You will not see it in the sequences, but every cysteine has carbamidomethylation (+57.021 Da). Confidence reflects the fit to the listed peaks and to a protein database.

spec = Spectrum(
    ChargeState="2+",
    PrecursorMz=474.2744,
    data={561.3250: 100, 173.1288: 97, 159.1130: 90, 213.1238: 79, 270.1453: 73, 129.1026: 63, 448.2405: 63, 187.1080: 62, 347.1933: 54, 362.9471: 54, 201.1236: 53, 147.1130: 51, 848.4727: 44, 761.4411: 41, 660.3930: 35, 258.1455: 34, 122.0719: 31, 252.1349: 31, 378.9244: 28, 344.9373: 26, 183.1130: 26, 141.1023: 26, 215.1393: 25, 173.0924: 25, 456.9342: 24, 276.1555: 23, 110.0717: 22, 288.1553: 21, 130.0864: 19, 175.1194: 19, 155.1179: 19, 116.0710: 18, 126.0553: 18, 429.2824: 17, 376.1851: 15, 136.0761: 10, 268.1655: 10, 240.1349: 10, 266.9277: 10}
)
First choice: VSTVLTAQ(deam)K, confident, 99%
Elemental formula: C41H74N10O15; Intensity explained: 68%; Cleavages seen: 8 of 8; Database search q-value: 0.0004; Stretches of unproven order: none
Explained peaks: {"y1-H2O": 129.1026, "y1-NH3": 130.0864, "y1": 147.1130, "a2": 159.1130, "int TA": 173.0924, "int TV-CO": 173.1288, "int TV-H2O": 183.1130, "b2": 187.1080, "int TV": 201.1236, "int LT": 215.1393, "y2-H2O": 258.1455, "b3-H2O": 270.1453, "y2": 276.1555, "b3": 288.1553, "y3": 347.1933, "y4": 448.2405, "y5": 561.3250, "y6": 660.3930, "y7": 761.4411, "y8": 848.4727}

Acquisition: The biological source of the sample is Rattus norvegicus. Conditions of this sample: method: nanoLC-MS/MS, data-dependent acquisition, label-free. Digested with trypsin.